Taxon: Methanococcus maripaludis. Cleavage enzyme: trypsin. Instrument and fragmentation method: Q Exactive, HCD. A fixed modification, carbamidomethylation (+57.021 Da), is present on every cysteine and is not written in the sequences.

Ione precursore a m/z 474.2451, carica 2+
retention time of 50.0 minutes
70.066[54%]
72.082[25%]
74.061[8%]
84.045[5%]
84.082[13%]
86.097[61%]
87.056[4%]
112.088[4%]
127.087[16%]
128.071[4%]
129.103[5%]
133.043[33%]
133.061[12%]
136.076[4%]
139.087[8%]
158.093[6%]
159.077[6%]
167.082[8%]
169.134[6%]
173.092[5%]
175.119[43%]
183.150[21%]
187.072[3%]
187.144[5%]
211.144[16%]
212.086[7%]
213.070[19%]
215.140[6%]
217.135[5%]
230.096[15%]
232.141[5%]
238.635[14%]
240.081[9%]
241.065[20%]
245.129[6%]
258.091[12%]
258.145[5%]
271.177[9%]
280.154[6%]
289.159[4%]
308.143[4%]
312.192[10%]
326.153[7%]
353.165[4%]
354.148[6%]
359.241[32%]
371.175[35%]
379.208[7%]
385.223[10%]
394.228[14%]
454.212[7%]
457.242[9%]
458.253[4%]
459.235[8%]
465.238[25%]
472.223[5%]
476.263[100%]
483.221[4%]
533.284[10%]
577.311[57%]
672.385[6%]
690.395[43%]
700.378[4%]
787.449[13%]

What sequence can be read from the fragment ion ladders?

Precursor m/z = 474.2451, charge = 2+, neutral mass = 946.476 Da.

y ions: C-terminus first, starting mass water plus a proton (19.018):
y1 175.119: +156.101 = R
y2 232.141: +57.022 = G
y3 379.208: +147.067 = F
y4 476.263: +97.055 = P
y5 577.311: +101.048 = T
y6 690.395: +113.084 = L/I
y7 787.449: +97.054 = P
Going from the last y ion to the whole peptide (MH+): 160.03 = C(+57.02)

b ladder, read from the N-terminal end, beginning with a proton (1.007):
b2 258.091: +257.084 = a gap that fits C(+57.02) + P, or E + Q (order open)
b3 371.175: +113.084 = L/I
b4 472.223: +101.048 = T

The sequence assigned to this spectrum is CPLTPFGR, and its computed mass is 946.469 Da. The steps do not tell L from I, so the letters chosen there are not shown by the ladders.

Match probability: 99%
Interpreted peaks: 70.07 (immonium P); 74.06 (immonium T); 86.10 (immonium L/I); 112.09 (immonium R-NH3); 133.04 (a(1)); 158.09 (y(1)-NH3); 175.12 (y(1)); 183.15 (int. PL-CO); 187.14 (int. LT-CO); 211.14 (int. PL); 215.14 (int. LT); 217.14 (int. PF-CO); 230.10 (a(2)); 232.14 (y(2)); 238.64 (y(4)++); 240.08 (b(2)-H2O); 245.13 (int. PF); 258.09 (b(2)); 280.15 (y(5)-H2O++); 289.16 (y(5)++); 312.19 (int. PLT); 353.17 (b(3)-H2O); 371.18 (b(3)); 379.21 (y(3)); 385.22 (y(7)-H2O++); 394.23 (y(7)++); 454.21 (b(4)-H2O); 458.25 (y(4)-H2O); 459.24 (y(4)-NH3); 465.24 (prec-H2O++); 472.22 (b(4)); 476.26 (y(4)); 577.31 (y(5)); 672.39 (y(6)-H2O); 690.40 (y(6)); 787.45 (y(7))